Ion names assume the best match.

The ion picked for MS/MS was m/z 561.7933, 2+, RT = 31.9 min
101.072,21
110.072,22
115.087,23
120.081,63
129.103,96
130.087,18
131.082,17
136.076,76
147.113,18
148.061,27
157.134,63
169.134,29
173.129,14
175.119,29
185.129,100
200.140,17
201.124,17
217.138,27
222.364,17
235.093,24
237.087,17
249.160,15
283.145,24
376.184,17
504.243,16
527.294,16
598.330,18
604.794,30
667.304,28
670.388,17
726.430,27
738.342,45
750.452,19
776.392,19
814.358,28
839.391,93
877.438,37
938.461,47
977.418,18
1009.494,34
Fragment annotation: 147.113 -> y(1), 376.184 -> y(3), 504.243 -> y(4), 667.304 -> y(5), 738.342 -> y(6), 839.391 -> y(7), 938.461 -> y(8), 1009.494 -> y(9), 185.129 -> b(2), 129.103 -> y(1)-H2O, 130.087 -> y(1)-NH3, 157.134 -> a(2), 173.129 -> int. VT-CO, 201.124 -> int. VT, 101.072 -> imm Q, 136.076 -> imm Y
Peptide call: IAVTAYQNDK (prob. 0.99)
Molecular formula: C49H79N13O17 | Monoisotopic mass: 1121.5717 Da | Observed mass: 1121.572 Da

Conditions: Source species: Homo sapiens. Recorded for this sample: material: bladder tissue; method: LC-MS/MS, Q Exactive HF. Fragmentation was done with HCD.